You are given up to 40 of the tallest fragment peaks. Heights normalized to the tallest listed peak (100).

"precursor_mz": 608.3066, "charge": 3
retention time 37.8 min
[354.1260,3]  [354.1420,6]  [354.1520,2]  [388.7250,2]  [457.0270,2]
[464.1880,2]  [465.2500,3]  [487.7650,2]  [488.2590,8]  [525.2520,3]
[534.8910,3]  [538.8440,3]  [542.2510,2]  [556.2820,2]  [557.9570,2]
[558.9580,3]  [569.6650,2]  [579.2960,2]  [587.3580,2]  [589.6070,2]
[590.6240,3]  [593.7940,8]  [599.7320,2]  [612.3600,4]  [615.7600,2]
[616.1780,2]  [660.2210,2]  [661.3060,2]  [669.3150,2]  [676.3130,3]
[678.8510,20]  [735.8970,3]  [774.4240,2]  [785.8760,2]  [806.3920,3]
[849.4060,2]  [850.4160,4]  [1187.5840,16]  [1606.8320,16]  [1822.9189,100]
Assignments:
y6: 774.4240
y8^2 +AE: 487.7650
y10^2 +PD: 593.7940
y12^2 +GI: 678.8510
y14 +HL: 1606.8320
y15^3 +E: 579.2960
b3 +SEH: 354.1420
b8: 849.4060
b10^2 +AE: 525.2520
precursor: 1822.9189
Possible sequences:
1. SEHLGIPDAEYHSIVR (moderate, 65%)
Precursor neutral mass: 1821.898 Da

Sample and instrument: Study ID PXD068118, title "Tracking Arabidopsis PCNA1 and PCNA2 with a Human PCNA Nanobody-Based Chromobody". The biological source of the sample is Arabidopsis thaliana. The study tests whether a human PCNA nanobody-based chromobody can track the two Arabidopsis PCNA isoforms, and whether AtPCNA1 and AtPCNA2 form a complex. Flower buds from plants expressing PCNA1-TagRFP and from wild-type Col-0 controls were cross-linked and immunoprecipitated with RFP-Trap beads, and the co-purified proteins were identified by mass spectrometry. Protein cleavage by trypsin. Instrument | timsTOF Pro 2.